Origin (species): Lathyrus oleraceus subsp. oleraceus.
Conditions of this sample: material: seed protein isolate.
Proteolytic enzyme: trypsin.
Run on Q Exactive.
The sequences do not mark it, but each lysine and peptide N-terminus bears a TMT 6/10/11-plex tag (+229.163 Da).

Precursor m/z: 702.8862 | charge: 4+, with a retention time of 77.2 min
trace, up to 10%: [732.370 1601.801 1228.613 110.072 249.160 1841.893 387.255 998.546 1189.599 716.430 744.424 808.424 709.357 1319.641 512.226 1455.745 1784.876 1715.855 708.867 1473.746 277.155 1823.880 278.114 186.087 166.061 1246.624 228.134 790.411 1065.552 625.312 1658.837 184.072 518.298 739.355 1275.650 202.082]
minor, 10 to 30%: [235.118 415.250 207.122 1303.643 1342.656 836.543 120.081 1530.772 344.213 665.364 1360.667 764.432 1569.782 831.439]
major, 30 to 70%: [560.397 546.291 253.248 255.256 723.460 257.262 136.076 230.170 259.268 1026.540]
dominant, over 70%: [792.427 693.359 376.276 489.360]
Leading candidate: NAMFVPHYNLNANSIIYALKG
Reliability: 0.99
Mods: only the fixed ones; Formula: C124[13C]8H204N30[15N]2O33S; Mass error: -1.5 ppm; Matched intensity: 44%; Bonds covered: 12 of 20; Termini: one end was not made by the enzyme; Order taken from the database: P6-H7, S14-G21
Fragment ions: 344.213 b1 +N, 415.250 b2 +A, 546.291 b3 +M, 693.359 b4 +F, 792.427 b5 +V, 1026.540 b7 +PH, 1189.599 b8 +Y, 1303.643 b9 +N, 708.867 b10²⁺ +L, 1530.772 b11 +N, 1601.801 b12 +A, 1715.855 b13 +N, 1784.876 b14-H2O, 387.255 a2, 518.298 a3, 665.364 a4, 764.432 a5, 998.546 a7, 1275.650 a9, 512.226 PHYN internal, 625.312 PHYNL internal, 739.355 PHYNLN internal, 110.072 H immonium, 120.081 F immonium, 136.076 Y immonium, 230.170 whole tag